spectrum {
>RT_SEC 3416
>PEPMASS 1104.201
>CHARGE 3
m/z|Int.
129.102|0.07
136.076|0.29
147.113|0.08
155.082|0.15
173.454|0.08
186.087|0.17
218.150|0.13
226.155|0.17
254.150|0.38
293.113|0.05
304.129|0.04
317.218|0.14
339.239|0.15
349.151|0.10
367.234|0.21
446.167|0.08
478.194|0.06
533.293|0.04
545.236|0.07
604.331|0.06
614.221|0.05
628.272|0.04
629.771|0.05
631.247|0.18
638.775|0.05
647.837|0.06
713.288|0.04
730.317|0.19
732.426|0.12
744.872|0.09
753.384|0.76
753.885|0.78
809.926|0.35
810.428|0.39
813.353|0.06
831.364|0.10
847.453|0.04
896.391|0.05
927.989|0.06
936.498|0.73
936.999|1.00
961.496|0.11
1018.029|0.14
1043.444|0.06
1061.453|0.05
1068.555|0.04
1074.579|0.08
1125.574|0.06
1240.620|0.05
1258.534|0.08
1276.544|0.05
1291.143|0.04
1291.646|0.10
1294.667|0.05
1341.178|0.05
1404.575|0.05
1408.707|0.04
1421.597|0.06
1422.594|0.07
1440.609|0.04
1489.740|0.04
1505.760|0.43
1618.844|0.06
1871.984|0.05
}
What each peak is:
  147.113 y1 +K
  218.150 y2 +A
  317.218 y3 +V
  533.293 y5 +TD
  604.331 y6 +A
  732.426 y7 +K
  847.453 y8 +D
  961.496 y9 +N
  1074.579 y10 +L
  1294.667 y12 +GY
  647.837 y12^2+
  1408.707 y13 +N
  1505.760 y14 +P
  753.384 y14^2+
  1618.844 y15 +L
  809.926 y15^2+
  1871.984 y18 +PGV
  936.498 y18^2+
  1018.029 y19^2+ +Y
  1068.555 y20^2+ +T
  1125.574 y21^2+ +N
  1240.620 y23^2+ +TE
  1291.143 y24^2+ +T
  186.087 b2 +AN
  349.151 b3 +Y
  478.194 b4 +E
  631.247 b5 +H[Oxidation]
  730.317 b6 +V
  831.364 b7 +T
  1061.453 b9 +TE
  1276.544 b11 +NT
  638.775 b11^2+
  129.102 y1-18
  744.872 y14-17^2+
  927.989 y18-17^2+
  614.221 b5-17
  713.288 b6-17
  813.353 b7-18
  1043.444 b9-18
  1258.534 b11-18
  629.771 b11-18^2+
  1421.597 b12-18
  1422.594 b12-17
  155.082 int. PG
  254.150 int. PGV
  293.113 int. YE
  367.234 int. PGVL
  446.167 int. YEH[Oxidation]
  545.236 int. YEH[Oxidation]V
  136.076 Imm-Y
  753.885 y14^2+ isotope
  810.428 y15^2+ isotope
  936.999 y18^2+ isotope
  1291.646 y24^2+ isotope
Putative IDs:
* ANYEH[Oxidation]VTTENTYPGVLPNGYLNDKATDVAK: 90%
Modified residues: oxidation on H5; Theoretical neutral mass: 3309.5790 Da; Organism: Sulfurospirillum multivorans; Observed mass: 3309.581 Da; Residues the ladder does not order: A1-N2, T8-E9, P13-V15, G19-Y20, T26-D27

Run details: Organisms in this study: Sulfurospirillum multivorans and Sulfurospirillum cavolei NBRC 109482. Experimental condition: material: cells; extract: crude extract, short SDS gel cleanup. Proteins were proteolysed with trypsin. Acquisition details: instrument Orbitrap Fusion, fragmentation HCD.